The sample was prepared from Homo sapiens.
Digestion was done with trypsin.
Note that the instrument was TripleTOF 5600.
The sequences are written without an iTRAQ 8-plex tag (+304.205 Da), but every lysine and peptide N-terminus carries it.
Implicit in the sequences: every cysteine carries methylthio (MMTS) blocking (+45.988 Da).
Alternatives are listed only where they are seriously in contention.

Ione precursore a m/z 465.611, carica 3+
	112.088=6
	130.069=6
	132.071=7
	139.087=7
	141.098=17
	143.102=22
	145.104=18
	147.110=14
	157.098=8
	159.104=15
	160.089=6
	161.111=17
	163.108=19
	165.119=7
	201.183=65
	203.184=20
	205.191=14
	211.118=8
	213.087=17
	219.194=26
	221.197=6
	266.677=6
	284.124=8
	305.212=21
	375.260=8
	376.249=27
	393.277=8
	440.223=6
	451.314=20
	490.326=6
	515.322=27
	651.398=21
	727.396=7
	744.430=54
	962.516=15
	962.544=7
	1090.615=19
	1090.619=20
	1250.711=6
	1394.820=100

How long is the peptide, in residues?
The peptide is 7 residues long.

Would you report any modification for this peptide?
No, none to report.

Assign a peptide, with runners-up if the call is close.
- ARPDAEK - 98%

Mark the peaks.
112.088: imm(R-NH3) | 266.677: b(2)^2 | 284.124: int PDA | 305.212: whole tag | 376.249: b(1) | 440.223: int RPDA | 451.314: y(1) | 515.322: b(2)-NH3 | 651.398: y(3) | 727.396: b(4)-NH3 | 744.430: b(4) | 1394.820: parent

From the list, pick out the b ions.
b1, b2 and b4.

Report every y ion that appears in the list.
y1 and y3.